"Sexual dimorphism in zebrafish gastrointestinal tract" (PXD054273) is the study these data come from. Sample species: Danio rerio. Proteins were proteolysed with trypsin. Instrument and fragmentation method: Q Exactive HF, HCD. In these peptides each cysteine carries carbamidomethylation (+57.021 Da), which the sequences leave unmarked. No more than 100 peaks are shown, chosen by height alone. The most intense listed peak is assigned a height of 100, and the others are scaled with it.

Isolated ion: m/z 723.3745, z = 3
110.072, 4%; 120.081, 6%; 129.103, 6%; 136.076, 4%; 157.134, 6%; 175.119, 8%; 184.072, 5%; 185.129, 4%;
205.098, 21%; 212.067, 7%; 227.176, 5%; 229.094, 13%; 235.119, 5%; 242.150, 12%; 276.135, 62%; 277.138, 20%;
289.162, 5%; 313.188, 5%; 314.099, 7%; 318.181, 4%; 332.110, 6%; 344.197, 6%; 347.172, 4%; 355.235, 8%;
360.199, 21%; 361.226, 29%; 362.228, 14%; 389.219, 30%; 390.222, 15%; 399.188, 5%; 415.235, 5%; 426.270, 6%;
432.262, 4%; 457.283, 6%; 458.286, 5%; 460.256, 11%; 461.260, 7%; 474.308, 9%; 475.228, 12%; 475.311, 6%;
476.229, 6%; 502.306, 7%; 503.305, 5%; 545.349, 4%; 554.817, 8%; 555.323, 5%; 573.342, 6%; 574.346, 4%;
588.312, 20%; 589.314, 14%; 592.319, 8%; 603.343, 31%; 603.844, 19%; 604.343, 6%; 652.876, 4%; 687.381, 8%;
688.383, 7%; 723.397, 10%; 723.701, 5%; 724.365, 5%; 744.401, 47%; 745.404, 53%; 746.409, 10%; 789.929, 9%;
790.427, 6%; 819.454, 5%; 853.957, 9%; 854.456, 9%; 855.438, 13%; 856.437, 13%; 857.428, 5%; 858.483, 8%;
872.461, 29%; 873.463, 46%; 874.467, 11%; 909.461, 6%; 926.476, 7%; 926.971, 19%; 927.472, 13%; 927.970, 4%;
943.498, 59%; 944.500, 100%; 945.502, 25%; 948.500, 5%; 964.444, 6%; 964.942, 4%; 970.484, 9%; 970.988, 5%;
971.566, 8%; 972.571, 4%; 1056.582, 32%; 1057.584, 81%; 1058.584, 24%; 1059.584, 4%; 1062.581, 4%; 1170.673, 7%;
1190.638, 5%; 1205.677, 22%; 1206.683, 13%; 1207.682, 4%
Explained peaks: y1 +R 175.119 | y7 858.483 | y8 +L 971.566 | y9²⁺ +H 554.817 | y10 +P 1205.677 | y10²⁺ 603.343 | y11²⁺ +V 652.876 | b3 +ESD 332.110 | y13-NH3²⁺ 789.929 | y14-NH3²⁺ 853.957 | b3-H2O 314.099 | imm. H 110.072 | imm. Y 136.076 | y9²⁺ iso1 555.323 | y10²⁺ iso1 603.844 | y10²⁺ iso2 604.343 | y13-NH3²⁺ iso1 790.427 | y14-NH3²⁺ iso1 854.456 | y8 iso1 972.571 | y10 iso1 1206.683 | y10 iso2 1207.682
Peptide call: ESDLQQYVPHLQNNTILR, very likely
Modifications: none; Formula: C94H150N28O31; Calculated mass: 2167.1022 Da; Share of listed intensity explained: 15%; Backbone bonds with an ion: 7 of 17; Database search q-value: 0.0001; Observed mass: 2167.102 Da
Probable second peptide in the scan: FGAILAQGVLDAGGR (2+, m/z 722.90): b2 205.098 | b3 276.135 | y3 289.162 | y4 360.199 | b4 389.219 | y5 475.228 | b5 502.306 | b6 573.342 | y6 588.312 | y7 687.381 | y8 744.401 | y9 872.461 | y10 943.498 | y11 1056.582